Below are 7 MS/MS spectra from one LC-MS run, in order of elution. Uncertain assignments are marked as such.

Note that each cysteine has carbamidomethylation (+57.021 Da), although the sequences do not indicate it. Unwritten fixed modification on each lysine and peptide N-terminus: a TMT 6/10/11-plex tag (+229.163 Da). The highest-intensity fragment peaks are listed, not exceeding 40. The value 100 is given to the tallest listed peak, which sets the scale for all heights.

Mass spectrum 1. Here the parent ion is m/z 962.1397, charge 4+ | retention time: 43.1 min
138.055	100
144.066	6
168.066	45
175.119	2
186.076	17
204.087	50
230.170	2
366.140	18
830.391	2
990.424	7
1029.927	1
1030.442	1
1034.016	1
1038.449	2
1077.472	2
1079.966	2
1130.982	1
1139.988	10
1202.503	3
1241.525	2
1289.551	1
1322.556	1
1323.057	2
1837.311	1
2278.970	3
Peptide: GPNCSEPDCPGNCNLR with an N-glycan of about 1769 Da, composition not settled, taking the precursor as the M+1 isotope peak - 90%
Neutral mass: 3844.530 Da
Identified fragments:
mz,ion
138.055,oxonium HexNAc fragment
144.066,oxonium HexNAc fragment
168.066,oxonium HexNAc-2H2O
175.119,y1
186.076,oxonium HexNAc-H2O
204.087,oxonium HexNAc
230.170,tag ion
366.140,oxonium HexHexNAc
830.391,y7
990.424,y8
1038.449,Y0++
1139.988,Y1++
1202.503,y10
1241.525,Y2++
1322.556,Y3++
1323.057,Y3++ isotope
2278.970,Y1

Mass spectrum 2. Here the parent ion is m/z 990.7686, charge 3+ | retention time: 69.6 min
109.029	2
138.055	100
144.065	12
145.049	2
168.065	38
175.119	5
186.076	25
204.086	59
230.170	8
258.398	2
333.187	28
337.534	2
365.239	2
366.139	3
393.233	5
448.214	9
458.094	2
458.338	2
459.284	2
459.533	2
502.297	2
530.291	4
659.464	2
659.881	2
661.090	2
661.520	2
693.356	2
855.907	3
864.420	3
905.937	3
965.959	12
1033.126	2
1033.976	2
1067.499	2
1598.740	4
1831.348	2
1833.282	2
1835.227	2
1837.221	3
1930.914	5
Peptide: YHYNCSLLDGTR carrying about 1241 Da of N-glycan of unsettled composition, taking the precursor as the M+1 isotope peak - 90%
Neutral mass: 2969.284 Da
Identified fragments:
mz,ion
138.055,oxonium HexNAc fragment
144.065,oxonium HexNAc fragment
168.065,oxonium HexNAc-2H2O
175.119,y1
186.076,oxonium HexNAc-H2O
204.086,oxonium HexNAc
230.170,tag ion
333.187,y3
365.239,a1
366.139,oxonium HexHexNAc
393.233,b1
448.214,y4
502.297,a2
530.291,b2
693.356,b3
864.420,Y0++
965.959,Y1++
1067.499,Y2++
1930.914,Y1

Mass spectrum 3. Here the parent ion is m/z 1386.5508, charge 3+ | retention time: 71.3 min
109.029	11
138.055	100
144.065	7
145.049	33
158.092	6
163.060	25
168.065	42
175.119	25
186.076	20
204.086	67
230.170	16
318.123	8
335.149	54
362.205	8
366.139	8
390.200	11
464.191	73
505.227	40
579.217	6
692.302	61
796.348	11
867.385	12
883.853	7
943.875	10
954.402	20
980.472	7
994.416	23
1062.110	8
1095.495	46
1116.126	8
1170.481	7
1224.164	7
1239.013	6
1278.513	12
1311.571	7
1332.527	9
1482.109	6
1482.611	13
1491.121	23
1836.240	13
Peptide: CDSGFALDSEERN[Glycan:HexNAc2Hex6]CTDIDECR with an M+1 precursor - 90%
Theoretical neutral mass: 4155.6287 Da | Intensity explained: 80% | Neutral mass: 4156.631 Da (M+1 peak) | Residues the ladder does not order: S3-F5, S9-E10, E11-D16
Identified fragments:
mz,ion
138.055,oxonium HexNAc fragment
144.065,oxonium HexNAc fragment
158.092,y1-NH3
168.065,oxonium HexNAc-2H2O
175.119,y1
186.076,oxonium HexNAc-H2O
204.086,oxonium HexNAc
230.170,tag ion
318.123,y2-NH3
335.149,y2
362.205,a1
366.139,oxonium HexHexNAc
390.200,b1
464.191,y3
505.227,b2
579.217,y4
692.302,y5
796.348,b5
867.385,b6
980.472,b7
994.416,Y1+++
1062.110,Y2+++
1095.495,b8
1116.126,Y3+++
1224.164,Y5+++
1311.571,b10
1491.121,Y1++

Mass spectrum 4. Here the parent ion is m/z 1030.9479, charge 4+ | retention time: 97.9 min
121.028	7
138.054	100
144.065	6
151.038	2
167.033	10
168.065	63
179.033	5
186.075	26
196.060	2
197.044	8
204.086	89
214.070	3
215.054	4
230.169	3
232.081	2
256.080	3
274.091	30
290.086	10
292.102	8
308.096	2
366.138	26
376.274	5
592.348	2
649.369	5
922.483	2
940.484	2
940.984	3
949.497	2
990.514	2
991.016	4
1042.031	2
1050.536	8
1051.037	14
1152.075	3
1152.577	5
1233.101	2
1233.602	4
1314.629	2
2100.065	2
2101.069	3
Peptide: NSSLCALCIGSEK plus an N-glycan near 2223 Da; its composition is open, taking the precursor as the M+1 isotope peak - 90%
Neutral mass: 4119.762 Da
Identified fragments:
mz,ion
138.054,oxonium HexNAc fragment
144.065,oxonium HexNAc fragment
168.065,oxonium HexNAc-2H2O
186.075,oxonium HexNAc-H2O
204.086,oxonium HexNAc
230.169,tag ion
366.138,oxonium HexHexNAc
376.274,y1
592.348,y3
649.369,y4
922.483,y6
1050.536,Y1++
1051.037,Y1++ isotope
1152.075,Y2++
1152.577,Y2++ isotope
1233.101,Y3++
1233.602,Y3++ isotope
2100.065,Y1
2101.069,Y1 isotope

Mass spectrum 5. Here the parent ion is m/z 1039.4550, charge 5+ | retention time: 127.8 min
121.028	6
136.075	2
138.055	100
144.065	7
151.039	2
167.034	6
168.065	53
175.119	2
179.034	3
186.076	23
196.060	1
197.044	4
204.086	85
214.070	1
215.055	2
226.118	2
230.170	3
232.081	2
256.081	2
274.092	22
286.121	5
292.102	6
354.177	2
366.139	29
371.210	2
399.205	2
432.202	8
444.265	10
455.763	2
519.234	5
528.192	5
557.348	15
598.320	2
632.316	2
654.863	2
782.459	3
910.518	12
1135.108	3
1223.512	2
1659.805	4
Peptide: unidentified
Neutral mass: 5192.239 Da

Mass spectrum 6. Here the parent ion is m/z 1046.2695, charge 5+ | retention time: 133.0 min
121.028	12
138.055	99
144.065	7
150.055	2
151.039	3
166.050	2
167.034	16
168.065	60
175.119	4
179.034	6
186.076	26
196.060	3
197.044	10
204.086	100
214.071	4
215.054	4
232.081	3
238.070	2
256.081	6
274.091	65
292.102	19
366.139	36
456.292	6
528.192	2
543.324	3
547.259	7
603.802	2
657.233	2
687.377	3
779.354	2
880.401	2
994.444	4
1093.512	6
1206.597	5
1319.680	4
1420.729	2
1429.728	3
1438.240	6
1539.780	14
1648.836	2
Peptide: unassigned
Neutral mass: 5226.311 Da

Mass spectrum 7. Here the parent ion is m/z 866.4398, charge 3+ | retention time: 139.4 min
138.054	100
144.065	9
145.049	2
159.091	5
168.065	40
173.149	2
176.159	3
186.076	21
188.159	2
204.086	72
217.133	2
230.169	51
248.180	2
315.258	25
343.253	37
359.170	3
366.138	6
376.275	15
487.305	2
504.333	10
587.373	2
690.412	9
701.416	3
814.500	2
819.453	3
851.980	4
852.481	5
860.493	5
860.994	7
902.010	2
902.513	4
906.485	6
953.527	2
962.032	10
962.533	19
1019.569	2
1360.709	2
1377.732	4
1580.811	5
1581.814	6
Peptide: IPFNLSEWQK plus an N-glycan near 876 Da; its composition is open, taking the precursor as the M+1 isotope peak - 90%
Neutral mass: 2596.298 Da
Identified fragments:
mz,ion
138.054,oxonium HexNAc fragment
144.065,oxonium HexNAc fragment
159.091,immonium W
168.065,oxonium HexNAc-2H2O
186.076,oxonium HexNAc-H2O
204.086,oxonium HexNAc
230.169,tag ion
315.258,a1
343.253,b1
359.170,PFN internal
366.138,oxonium HexHexNAc
376.275,y1
487.305,y2-NH3
504.333,y2
587.373,b3
690.412,y3
701.416,b4
814.500,b5
819.453,y4
860.493,Y0++
860.994,Y0++ isotope
906.485,y5
962.032,Y1++
962.533,Y1++ isotope
1019.569,y6
1360.709,y9-NH3
1377.732,y9

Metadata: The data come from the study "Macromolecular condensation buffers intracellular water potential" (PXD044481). The sample derives from Mus musculus. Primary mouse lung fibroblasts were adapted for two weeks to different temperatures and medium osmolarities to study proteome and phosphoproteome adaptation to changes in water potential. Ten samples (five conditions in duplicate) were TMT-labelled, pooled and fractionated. Conditions of this sample: material: primary lung fibroblasts; tmt channels: control, hypoosmotic, hyperosmotic, low temperature, high temperature (duplicates) mixed in one run. Digestion: trypsin. The measurements used Q Exactive as the mass spectrometer and HCD for fragmentation.